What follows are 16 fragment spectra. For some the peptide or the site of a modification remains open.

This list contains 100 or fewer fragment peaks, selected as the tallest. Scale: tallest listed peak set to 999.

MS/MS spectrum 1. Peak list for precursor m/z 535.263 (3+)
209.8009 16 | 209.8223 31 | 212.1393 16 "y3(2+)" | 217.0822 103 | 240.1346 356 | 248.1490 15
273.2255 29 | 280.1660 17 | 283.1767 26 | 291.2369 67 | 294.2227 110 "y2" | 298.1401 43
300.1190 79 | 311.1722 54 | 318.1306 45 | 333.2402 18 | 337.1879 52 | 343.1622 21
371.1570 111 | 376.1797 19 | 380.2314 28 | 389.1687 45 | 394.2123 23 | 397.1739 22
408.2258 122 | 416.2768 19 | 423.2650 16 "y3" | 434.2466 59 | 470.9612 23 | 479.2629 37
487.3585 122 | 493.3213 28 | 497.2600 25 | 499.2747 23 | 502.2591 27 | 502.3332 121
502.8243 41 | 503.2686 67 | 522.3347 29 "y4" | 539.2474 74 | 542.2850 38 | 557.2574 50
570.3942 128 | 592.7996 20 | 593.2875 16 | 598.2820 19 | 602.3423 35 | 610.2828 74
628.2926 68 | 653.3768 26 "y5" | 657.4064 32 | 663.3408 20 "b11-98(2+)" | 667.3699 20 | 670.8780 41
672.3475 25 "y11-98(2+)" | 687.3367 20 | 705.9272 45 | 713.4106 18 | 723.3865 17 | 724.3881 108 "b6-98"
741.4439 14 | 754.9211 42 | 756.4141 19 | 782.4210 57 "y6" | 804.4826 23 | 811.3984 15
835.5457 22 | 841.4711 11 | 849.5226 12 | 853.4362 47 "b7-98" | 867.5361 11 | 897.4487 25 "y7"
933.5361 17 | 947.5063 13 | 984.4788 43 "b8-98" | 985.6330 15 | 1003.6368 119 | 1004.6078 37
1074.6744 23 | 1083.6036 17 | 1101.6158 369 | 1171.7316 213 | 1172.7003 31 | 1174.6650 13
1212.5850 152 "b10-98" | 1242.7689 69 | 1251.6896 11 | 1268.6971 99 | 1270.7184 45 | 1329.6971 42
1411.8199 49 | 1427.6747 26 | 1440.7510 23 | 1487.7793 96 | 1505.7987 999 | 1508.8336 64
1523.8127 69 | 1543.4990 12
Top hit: R[Label:13C(6)]S[Phospho]R[Label:13C(6)]NTDEMVELR[Label:13C(6)]
Certainty: 55%
Not ruled out: R[Label:13C(6)]SR[Label:13C(6)]NT[Phospho]DEMVELR[Label:13C(6)] (35%)

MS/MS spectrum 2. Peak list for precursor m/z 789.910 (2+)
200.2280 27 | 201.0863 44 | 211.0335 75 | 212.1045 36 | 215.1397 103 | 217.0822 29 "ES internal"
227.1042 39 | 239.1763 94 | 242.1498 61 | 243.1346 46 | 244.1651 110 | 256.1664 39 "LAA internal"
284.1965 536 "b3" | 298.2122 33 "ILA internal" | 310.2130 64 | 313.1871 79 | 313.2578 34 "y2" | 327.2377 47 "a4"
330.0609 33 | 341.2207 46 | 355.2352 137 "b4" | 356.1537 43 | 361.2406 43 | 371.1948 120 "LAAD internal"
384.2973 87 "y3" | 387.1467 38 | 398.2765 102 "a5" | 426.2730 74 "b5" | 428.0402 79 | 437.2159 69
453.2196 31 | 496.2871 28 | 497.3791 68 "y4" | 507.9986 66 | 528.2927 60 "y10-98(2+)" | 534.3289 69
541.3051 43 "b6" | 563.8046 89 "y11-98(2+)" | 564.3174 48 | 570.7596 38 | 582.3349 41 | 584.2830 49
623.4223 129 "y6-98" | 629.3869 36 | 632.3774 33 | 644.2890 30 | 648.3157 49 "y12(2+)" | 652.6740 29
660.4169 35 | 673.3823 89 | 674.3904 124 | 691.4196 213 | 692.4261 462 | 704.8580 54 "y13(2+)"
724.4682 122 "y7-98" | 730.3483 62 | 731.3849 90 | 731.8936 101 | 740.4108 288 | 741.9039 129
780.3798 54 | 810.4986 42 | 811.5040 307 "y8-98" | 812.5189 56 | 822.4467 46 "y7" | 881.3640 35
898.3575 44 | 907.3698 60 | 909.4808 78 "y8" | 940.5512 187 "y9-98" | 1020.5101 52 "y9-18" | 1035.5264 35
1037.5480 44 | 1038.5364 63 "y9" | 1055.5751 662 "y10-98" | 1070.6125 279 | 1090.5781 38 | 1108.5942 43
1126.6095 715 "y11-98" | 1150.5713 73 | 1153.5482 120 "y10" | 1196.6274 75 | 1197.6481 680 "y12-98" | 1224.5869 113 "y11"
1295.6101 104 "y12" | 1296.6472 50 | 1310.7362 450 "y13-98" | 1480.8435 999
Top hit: GILAADESTGS[Phospho]IAK[Label:2H(4)]R[Label:13C(6)]
Certainty: 98%
Not ruled out: none
Bonds covered: 10 of 14

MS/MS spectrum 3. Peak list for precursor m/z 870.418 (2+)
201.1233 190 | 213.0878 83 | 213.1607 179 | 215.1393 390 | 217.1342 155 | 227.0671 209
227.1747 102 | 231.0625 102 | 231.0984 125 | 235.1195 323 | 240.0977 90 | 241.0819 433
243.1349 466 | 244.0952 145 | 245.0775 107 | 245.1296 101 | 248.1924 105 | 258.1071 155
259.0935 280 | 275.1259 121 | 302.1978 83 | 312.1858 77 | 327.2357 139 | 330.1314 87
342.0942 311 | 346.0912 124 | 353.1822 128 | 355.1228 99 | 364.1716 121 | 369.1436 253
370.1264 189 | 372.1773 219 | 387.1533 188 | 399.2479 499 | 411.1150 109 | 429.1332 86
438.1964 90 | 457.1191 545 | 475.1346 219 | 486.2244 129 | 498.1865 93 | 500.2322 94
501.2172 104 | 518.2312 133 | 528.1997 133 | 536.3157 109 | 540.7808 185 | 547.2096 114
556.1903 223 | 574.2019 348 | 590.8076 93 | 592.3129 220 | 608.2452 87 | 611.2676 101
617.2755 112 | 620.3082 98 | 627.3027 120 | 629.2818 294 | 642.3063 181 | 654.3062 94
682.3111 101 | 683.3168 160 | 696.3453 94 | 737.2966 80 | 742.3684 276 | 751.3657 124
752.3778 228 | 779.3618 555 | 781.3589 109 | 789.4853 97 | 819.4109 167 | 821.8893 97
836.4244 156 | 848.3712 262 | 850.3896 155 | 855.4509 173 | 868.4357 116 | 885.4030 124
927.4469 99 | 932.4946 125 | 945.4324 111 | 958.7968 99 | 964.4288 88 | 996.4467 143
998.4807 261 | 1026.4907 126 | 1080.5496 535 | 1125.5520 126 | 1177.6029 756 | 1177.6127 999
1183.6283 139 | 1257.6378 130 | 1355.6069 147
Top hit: unknown

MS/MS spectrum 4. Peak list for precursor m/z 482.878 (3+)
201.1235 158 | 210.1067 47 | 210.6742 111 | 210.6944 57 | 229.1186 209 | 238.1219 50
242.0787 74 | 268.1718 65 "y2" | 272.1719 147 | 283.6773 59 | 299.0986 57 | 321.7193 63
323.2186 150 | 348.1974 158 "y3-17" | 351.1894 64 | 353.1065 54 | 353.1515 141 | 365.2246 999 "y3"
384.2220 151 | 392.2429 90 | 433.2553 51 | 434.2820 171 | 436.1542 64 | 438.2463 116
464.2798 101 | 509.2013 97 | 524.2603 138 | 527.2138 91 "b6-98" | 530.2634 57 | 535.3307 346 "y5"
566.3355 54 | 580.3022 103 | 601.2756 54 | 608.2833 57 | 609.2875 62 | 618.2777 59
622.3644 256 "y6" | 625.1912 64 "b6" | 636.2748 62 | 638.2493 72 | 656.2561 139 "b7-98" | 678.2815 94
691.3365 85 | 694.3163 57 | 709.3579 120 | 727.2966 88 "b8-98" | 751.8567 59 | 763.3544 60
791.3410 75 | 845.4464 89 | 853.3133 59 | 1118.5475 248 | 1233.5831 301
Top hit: VGGS[Phospho]DEEASGIPSR[Label:13C(6)]
Certainty: 90%
Not ruled out: none
Bonds covered: 5 of 13

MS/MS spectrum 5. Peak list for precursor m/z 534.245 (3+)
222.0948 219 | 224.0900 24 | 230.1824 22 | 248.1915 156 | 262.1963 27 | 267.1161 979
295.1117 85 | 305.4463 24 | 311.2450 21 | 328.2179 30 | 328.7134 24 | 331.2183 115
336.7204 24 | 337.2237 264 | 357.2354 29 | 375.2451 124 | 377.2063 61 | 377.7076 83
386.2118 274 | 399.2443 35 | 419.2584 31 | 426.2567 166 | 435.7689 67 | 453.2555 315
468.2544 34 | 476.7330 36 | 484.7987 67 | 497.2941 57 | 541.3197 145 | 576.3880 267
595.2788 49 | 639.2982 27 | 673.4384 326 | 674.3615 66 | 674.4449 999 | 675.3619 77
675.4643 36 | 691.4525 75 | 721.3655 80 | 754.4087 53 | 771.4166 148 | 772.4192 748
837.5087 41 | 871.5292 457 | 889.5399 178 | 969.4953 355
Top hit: no confident match

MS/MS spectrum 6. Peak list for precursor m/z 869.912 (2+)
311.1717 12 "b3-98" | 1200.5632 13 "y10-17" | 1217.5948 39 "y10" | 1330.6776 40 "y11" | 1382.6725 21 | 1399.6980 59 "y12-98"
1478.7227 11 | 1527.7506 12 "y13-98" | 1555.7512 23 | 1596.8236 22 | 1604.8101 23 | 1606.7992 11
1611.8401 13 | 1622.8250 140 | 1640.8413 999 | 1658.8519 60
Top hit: LQS[Phospho]IGTENTEENR[Label:13C(6)]R[Label:13C(6)]
Certainty: 90%
Not ruled out: none
Bonds covered: 2 of 13

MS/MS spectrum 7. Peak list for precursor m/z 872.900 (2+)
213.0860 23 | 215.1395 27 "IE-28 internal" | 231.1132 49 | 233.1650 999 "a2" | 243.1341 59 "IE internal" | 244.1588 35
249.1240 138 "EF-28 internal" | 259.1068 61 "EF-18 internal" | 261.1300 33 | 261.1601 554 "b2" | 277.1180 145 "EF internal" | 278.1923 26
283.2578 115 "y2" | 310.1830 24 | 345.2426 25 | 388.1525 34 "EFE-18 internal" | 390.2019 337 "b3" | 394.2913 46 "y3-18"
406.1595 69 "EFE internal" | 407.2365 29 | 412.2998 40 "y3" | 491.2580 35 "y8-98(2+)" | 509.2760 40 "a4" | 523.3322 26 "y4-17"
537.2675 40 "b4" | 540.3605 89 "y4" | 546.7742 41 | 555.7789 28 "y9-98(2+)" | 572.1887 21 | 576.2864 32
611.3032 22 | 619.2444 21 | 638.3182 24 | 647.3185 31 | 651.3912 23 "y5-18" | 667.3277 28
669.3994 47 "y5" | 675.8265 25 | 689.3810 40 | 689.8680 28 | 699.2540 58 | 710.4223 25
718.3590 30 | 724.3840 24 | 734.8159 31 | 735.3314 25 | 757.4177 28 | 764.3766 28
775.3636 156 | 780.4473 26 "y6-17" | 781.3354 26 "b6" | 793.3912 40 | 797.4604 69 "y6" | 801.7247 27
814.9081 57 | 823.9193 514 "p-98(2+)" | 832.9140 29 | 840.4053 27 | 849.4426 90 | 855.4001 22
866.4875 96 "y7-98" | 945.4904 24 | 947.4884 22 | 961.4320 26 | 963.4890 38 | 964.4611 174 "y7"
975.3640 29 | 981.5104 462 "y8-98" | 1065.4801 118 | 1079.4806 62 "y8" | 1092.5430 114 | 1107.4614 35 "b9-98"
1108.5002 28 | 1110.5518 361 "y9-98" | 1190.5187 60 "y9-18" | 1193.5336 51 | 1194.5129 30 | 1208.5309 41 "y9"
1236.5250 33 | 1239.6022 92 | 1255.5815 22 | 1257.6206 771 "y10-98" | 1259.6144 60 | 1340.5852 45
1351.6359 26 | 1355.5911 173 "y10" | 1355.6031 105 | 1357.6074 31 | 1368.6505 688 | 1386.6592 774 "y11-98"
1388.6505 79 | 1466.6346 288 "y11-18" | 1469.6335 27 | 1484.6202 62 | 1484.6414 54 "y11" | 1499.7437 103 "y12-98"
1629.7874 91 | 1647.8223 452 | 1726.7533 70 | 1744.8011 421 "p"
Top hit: FIEFEDS[Phospho]QEQEK[Label:2H(4)]K[Label:2H(4)]
Certainty: 99%
Not ruled out: none
Bonds covered: 10 of 12

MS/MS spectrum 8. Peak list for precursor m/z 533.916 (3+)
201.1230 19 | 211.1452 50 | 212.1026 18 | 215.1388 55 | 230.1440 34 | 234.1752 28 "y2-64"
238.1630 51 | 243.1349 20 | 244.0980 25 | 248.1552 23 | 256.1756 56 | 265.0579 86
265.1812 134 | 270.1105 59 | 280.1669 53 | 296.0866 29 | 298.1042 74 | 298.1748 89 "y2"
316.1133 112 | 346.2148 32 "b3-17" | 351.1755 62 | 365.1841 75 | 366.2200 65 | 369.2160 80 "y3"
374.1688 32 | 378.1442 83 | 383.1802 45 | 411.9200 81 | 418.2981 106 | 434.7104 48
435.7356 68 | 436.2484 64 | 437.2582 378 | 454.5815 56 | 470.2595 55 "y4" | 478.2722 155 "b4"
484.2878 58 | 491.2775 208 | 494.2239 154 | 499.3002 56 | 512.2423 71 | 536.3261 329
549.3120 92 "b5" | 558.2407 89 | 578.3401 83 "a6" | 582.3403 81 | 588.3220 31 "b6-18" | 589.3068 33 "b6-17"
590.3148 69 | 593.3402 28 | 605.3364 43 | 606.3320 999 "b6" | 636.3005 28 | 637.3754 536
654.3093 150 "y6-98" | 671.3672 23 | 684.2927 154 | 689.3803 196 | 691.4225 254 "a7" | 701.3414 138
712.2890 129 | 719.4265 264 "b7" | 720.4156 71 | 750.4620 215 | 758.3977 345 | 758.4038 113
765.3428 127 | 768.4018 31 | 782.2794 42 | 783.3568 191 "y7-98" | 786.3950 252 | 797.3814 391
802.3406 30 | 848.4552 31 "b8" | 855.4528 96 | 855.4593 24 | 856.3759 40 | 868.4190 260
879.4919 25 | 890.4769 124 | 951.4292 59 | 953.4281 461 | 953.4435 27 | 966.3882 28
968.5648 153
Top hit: LR[Label:13C(6)]SDAGLES[Phospho]DTAM[Oxidation]K[Label:2H(4)]
Certainty: 99%
Not ruled out: none
Bonds covered: 8 of 13

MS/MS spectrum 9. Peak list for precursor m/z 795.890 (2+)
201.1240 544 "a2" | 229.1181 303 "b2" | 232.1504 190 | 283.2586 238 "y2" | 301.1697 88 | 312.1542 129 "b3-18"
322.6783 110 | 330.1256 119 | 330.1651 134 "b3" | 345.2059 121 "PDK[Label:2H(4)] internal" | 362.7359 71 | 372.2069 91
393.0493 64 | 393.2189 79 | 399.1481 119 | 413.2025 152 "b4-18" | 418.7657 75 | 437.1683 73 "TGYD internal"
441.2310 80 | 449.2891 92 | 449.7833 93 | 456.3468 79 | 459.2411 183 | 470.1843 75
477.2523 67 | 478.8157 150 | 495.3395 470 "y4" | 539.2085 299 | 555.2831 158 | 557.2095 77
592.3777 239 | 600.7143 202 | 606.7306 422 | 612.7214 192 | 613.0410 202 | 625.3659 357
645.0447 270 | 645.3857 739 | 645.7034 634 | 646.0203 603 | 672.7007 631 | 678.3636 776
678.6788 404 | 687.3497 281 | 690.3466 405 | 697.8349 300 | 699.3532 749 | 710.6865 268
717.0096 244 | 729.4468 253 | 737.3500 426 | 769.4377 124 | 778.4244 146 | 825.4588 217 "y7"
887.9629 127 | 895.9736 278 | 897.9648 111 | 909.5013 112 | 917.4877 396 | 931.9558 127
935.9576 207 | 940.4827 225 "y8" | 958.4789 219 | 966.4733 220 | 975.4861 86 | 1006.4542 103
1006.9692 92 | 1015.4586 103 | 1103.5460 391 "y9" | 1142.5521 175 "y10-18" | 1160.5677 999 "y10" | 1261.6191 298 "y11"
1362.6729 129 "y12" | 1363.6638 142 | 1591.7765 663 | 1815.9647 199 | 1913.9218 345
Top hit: DLTTGYDDSQPDK[Label:2H(4)]K[Label:2H(4)]
Certainty: 99%
Not ruled out: none
Bonds covered: 8 of 13

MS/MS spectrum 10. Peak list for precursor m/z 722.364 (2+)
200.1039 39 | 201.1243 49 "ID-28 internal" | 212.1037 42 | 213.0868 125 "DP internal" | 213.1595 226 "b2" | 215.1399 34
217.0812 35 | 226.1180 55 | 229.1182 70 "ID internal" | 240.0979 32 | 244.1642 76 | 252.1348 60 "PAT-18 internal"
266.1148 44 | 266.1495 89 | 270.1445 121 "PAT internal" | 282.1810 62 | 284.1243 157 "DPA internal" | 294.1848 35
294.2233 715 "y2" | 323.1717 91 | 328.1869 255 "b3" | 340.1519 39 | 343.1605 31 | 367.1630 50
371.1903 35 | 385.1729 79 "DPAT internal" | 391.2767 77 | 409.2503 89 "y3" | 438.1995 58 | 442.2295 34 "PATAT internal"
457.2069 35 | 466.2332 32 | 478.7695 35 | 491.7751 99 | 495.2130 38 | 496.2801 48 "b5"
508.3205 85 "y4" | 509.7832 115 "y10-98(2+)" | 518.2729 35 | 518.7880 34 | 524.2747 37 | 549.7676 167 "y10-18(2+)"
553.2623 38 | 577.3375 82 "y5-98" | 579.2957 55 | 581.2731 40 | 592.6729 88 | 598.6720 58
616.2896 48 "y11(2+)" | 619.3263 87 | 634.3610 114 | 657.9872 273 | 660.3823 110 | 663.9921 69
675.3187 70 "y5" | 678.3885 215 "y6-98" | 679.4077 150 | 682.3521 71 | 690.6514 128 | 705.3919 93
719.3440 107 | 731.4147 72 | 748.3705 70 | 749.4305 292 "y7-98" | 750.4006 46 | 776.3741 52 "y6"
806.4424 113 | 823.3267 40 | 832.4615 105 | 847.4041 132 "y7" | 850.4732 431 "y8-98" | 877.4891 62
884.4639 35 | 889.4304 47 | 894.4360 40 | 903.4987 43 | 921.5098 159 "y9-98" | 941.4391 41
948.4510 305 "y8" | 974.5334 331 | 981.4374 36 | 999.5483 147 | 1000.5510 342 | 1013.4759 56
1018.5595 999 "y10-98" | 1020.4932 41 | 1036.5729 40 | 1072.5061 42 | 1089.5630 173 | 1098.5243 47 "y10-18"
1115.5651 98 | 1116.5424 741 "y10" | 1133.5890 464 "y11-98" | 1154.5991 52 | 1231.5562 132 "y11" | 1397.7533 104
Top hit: VIDPATATS[Phospho]VDLR[Label:13C(6)]
Certainty: 98%
Not ruled out: none
Bonds covered: 9 of 12

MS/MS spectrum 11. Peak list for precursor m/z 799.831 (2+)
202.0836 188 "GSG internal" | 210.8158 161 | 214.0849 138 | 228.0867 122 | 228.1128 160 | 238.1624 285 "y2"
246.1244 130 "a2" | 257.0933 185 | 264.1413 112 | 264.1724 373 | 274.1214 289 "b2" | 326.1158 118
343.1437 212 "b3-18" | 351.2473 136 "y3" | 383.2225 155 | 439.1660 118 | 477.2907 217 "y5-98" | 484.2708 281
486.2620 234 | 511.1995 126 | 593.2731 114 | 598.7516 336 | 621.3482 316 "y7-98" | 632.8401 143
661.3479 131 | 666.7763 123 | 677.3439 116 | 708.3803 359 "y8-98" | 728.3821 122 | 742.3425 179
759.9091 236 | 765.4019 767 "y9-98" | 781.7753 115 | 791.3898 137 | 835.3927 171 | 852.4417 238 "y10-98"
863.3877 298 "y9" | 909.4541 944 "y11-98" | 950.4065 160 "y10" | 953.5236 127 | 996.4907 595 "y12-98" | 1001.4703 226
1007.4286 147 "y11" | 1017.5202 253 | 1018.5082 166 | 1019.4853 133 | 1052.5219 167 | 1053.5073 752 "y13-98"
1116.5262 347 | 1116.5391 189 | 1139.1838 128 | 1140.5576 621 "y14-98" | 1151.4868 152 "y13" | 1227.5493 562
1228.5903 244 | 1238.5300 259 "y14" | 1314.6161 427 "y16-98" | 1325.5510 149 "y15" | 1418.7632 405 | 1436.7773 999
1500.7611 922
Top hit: WSSSGSGSGSGSGS[Phospho]LGR[Label:13C(6)]
Certainty: 85%
Not ruled out: WSSSGSGSGSGS[Phospho]GSLGR[Label:13C(6)] (15%)
Bonds covered: 8 of 16

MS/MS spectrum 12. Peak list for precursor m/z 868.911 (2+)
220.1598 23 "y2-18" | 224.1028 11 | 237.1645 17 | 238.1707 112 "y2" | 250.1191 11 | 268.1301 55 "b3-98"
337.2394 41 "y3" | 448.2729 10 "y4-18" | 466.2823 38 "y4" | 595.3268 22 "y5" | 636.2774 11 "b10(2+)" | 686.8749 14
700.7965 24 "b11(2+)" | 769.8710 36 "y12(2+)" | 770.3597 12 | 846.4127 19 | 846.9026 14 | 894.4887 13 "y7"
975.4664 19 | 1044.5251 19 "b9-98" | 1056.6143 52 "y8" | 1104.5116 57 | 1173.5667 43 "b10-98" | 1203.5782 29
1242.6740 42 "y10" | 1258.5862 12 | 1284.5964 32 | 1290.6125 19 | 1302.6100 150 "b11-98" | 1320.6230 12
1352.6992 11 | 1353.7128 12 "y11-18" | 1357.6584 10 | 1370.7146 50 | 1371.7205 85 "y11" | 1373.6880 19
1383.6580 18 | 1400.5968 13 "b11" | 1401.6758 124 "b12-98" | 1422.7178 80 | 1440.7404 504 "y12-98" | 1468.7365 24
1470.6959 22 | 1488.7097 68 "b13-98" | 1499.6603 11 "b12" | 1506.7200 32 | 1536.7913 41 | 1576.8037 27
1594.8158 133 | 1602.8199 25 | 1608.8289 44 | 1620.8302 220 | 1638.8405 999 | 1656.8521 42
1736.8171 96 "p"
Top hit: TPS[Phospho]EADR[Label:13C(6)]WLEEVSK[Label:2H(4)]
Certainty: 90%
Not ruled out: T[Phospho]PSEADR[Label:13C(6)]WLEEVSK[Label:2H(4)] (5%)
Bonds covered: 9 of 13

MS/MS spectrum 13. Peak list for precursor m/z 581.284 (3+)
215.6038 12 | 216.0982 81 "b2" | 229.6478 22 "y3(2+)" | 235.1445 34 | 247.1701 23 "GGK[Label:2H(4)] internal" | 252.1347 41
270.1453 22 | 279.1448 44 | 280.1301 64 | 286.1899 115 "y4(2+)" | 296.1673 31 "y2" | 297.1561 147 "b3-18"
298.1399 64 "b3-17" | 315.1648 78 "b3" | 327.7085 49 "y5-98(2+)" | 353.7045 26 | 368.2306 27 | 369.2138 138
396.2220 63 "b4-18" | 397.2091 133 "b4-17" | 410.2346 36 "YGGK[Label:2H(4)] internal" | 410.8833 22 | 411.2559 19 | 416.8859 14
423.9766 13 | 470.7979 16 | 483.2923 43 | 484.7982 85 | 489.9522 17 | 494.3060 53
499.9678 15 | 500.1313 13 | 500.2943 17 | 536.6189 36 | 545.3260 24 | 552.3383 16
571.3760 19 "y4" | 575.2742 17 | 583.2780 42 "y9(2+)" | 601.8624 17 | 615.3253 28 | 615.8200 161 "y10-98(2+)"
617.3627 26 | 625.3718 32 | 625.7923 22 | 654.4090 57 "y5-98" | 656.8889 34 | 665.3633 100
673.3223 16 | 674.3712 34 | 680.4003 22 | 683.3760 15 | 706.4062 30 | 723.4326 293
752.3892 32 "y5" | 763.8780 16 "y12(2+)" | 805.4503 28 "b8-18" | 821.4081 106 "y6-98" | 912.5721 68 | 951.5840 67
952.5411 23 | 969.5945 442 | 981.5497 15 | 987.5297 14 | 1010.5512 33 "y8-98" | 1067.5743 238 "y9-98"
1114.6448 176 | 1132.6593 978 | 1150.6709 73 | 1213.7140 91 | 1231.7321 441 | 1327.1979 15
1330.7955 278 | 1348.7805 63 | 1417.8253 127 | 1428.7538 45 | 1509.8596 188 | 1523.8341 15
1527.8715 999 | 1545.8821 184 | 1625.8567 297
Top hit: QSVVYGGK[Label:2H(4)]S[Phospho]T[Phospho]IR[Label:13C(6)]DR[Label:13C(6)]
Certainty: 99%
Not ruled out: none
Bonds covered: 7 of 13

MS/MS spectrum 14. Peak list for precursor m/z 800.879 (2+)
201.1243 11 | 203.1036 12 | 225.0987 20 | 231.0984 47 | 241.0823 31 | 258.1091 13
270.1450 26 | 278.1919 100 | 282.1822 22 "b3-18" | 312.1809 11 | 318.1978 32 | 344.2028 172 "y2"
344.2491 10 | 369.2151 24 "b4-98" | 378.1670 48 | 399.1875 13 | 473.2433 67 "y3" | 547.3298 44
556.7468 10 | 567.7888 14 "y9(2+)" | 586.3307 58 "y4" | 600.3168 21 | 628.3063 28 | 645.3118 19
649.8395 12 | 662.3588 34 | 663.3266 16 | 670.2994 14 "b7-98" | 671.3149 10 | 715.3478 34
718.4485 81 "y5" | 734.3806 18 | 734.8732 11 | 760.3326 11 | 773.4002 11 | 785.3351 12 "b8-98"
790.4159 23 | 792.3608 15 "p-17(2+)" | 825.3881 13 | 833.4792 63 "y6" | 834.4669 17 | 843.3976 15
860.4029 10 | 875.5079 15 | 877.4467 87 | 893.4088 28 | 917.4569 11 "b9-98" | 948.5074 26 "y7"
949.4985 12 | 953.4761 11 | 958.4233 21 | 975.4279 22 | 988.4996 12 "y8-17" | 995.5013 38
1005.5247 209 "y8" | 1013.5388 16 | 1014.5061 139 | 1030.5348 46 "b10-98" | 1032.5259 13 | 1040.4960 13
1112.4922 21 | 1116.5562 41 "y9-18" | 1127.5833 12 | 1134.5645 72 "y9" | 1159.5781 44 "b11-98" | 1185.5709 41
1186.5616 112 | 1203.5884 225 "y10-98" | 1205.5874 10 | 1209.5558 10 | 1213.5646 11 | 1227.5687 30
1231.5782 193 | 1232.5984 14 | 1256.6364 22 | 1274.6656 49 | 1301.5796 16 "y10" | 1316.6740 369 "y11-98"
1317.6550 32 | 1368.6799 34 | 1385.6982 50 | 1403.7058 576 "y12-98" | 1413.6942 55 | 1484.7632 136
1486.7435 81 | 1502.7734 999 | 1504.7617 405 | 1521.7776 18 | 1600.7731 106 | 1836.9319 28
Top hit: VSIS[Phospho]EGDDK[Label:2H(4)]IEYR[Label:13C(6)]
Certainty: 98%
Not ruled out: none
Bonds covered: 9 of 12

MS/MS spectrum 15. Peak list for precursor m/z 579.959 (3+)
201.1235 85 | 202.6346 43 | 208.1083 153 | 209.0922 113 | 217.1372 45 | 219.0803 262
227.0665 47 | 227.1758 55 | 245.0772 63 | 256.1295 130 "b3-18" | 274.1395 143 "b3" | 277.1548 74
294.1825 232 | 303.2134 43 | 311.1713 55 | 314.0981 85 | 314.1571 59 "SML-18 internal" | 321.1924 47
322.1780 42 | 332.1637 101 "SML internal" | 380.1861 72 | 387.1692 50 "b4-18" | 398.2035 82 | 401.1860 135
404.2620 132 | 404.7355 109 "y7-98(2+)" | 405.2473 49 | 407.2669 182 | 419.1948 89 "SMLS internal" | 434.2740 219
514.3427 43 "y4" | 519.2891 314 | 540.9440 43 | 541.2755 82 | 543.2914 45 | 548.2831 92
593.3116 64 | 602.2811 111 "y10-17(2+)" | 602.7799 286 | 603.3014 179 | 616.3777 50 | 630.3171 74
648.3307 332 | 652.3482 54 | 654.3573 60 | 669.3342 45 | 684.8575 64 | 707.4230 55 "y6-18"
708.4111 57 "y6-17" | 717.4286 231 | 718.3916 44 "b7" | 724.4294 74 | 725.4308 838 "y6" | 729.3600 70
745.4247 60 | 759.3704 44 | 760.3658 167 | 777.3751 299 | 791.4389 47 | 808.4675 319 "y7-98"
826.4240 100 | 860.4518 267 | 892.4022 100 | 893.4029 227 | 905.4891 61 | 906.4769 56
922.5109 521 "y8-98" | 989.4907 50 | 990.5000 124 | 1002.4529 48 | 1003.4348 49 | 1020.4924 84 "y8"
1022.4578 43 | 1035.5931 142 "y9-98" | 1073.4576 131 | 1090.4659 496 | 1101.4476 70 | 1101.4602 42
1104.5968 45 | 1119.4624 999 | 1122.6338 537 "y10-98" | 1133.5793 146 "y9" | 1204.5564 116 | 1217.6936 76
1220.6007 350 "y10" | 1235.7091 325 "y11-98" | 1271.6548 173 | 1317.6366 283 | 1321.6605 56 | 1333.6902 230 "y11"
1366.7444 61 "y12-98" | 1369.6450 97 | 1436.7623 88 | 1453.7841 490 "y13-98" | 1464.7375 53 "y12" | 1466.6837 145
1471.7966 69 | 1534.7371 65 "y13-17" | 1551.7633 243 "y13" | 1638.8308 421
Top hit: SVSMLSLNT[Phospho]PNSNR[Label:13C(6)]K[Label:2H(4)]
Certainty: 99%
Not ruled out: none
Bonds covered: 8 of 14

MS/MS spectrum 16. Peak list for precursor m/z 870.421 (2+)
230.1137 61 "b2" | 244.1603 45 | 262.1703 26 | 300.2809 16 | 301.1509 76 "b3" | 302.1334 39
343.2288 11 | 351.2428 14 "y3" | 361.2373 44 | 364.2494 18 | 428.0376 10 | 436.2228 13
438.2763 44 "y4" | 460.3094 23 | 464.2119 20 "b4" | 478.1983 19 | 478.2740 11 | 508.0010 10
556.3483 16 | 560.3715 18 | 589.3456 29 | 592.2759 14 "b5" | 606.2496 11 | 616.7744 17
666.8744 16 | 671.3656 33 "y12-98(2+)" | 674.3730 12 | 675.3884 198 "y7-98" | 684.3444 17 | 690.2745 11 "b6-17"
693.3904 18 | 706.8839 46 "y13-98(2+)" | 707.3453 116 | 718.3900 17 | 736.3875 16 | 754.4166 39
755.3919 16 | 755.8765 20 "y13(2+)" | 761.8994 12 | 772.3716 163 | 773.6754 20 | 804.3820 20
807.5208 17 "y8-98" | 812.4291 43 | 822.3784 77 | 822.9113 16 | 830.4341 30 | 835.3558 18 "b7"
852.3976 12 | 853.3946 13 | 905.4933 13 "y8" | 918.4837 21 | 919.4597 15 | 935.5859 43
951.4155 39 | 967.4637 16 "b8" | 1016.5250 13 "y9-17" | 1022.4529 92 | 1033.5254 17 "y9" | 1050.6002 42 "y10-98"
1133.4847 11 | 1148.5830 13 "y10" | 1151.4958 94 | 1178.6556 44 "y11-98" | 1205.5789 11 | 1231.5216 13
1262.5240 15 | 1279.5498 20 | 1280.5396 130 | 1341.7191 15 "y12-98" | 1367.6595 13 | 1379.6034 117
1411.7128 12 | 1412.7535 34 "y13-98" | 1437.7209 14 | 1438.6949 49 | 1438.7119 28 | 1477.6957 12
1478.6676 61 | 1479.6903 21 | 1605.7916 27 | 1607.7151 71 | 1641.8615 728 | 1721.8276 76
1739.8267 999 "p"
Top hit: TQAYQDQK[Label:2H(4)]PGT[Phospho]SGLR[Label:13C(6)]
Certainty: 90%
Not ruled out: TQAYQDQK[Label:2H(4)]PGTS[Phospho]GLR[Label:13C(6)] (5%)
Bonds covered: 9 of 14

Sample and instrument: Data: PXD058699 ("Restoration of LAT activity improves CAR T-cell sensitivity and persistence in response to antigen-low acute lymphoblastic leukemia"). The sample comes from Homo sapiens. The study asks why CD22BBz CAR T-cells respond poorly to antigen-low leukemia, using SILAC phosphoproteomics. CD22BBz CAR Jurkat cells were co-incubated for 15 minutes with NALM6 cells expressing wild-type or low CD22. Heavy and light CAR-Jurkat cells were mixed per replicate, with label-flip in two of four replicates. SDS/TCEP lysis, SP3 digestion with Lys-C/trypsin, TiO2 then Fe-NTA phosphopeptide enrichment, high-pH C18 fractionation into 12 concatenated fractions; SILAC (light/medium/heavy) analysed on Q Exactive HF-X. Digested with trypsin. Instrument for these spectra: Q Exactive HF-X. Processing: isotope clusters collapsed and converted to charge 1; other peaks left as measured.